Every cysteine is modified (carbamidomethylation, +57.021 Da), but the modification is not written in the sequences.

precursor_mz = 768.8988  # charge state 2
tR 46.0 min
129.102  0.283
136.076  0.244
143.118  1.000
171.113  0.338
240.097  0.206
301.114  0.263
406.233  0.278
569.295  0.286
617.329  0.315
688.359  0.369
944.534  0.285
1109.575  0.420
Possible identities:
1) AVEQGADVVVYSATK (highly likely)
Mass error: -0.1 ppm
Cleavages seen: 4 of 14
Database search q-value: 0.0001
Source protein: O-succinylhomoserine sulfhydrylase (metZ, A1BA18)
Measured neutral mass: 1535.783 Da
Order not shown by the fragments: A1-V2, E3-Q4, G5-V10, S12-K15
Peaks accounted for: 129.102 (y1-H2O) | 136.076 (imm Y) | 143.118 (a2) | 171.113 (b2) | 406.233 (y4) | 569.295 (y5) | 1109.575 (y11)

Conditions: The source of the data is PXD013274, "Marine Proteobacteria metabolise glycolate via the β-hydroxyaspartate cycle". Sample from Paracoccus denitrificans PD1222. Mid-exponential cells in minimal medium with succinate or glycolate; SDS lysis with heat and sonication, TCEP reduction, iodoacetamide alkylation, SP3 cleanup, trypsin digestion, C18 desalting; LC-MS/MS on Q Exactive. Sample conditions: strain: PD1222; material: cells; time: mid-exponential phase; extract: SDS lysate, tryptic peptides (SP3). Enzyme used for proteolysis: trypsin. The mass spectrometer was Q Exactive.